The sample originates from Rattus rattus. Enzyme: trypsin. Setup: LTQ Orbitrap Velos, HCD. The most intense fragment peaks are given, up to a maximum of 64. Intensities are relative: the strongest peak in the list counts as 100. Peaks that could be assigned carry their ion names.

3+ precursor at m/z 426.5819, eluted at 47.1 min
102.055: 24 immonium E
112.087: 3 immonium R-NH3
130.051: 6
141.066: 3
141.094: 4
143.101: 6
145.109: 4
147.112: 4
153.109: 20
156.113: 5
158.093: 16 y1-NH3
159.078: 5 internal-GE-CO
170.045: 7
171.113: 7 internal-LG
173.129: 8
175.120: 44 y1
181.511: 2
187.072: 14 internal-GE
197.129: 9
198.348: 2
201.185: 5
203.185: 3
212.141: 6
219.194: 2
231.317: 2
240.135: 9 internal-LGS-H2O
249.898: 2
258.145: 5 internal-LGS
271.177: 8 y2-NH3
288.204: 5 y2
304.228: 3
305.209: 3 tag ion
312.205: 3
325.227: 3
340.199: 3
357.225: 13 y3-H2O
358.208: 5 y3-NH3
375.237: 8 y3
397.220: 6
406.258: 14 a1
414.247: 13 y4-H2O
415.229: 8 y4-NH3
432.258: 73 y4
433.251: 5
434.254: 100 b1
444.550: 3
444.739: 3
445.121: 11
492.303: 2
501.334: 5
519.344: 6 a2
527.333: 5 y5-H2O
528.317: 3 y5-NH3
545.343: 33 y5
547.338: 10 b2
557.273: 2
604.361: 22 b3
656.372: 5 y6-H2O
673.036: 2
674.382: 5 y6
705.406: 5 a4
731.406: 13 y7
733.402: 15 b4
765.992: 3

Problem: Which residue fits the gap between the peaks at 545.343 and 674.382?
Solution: Between the peaks lies a gap of 129.039, matching glutamate (E), for which the residue mass is 129.043.

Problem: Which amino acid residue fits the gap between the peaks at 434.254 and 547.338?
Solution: A gap of 113.084 fits leucine or isoleucine (L/I), residue mass 113.084.

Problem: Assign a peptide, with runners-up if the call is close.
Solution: [iTRAQ8plex]-ELGELGSLR
How sure: high

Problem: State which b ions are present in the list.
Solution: b1, b2, b3 and b4.